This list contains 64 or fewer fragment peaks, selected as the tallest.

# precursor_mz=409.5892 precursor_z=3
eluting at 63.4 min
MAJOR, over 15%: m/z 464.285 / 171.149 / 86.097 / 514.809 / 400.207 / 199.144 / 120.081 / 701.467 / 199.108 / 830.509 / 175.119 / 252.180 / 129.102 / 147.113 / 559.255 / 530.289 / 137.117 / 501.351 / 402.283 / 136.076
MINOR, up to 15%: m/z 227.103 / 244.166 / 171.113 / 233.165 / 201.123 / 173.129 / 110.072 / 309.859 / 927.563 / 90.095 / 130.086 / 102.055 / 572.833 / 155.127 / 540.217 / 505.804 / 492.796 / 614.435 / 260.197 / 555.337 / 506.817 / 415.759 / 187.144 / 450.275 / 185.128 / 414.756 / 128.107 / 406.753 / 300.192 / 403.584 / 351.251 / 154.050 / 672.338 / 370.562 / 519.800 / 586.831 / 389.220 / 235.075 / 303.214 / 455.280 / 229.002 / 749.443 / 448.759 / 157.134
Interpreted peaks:
- 175.119: y1 +R
- 303.214: y2 +K
- 402.283: y3 +V
- 501.351: y4 +V
- 614.435: y5 +L
- 701.467: y6 +S
- 830.509: y7 +E
- 415.759: y7^2
- 927.563: y8 +P
- 464.285: y8^2
- 309.859: y8^3
- 514.809: y9^2 +T
- 199.144: b2 +VV
- 300.192: b3 +T
- 406.753: y7-H2O^2
- 455.280: y8-H2O^2
- 505.804: y9-H2O^2
- 555.337: y10-H2O^2
- 171.149: a2
- 403.584: prec-H2O^3
- 171.113: int(TP-CO)
- 173.129: int(VT-CO)
- 199.108: int(TP)
- 201.123: int(VT)
- 227.103: int(PE)
- 86.097: imm. L/I
- 102.055: imm. E
Leading candidate: VVTPESLVVKR
ID confidence: almost certain, 99%
Modified residues: none
Molecular formula: C55H99N15O16
Mass error: +5.2 ppm
Matched intensity: 61%
Bond coverage: 9 of 10
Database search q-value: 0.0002

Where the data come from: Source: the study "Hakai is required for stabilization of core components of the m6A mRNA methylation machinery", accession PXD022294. Sample organism: Drosophila melanogaster. Sample details: strain: S2R+; material: cells; silac mix: Hakai knockdown (heavy) vs lacZ control knockdown (light), forward. Enzymatic digestion was performed using trypsin. Tandem mass spectra were obtained on Q Exactive Plus by means of HCD fragmentation.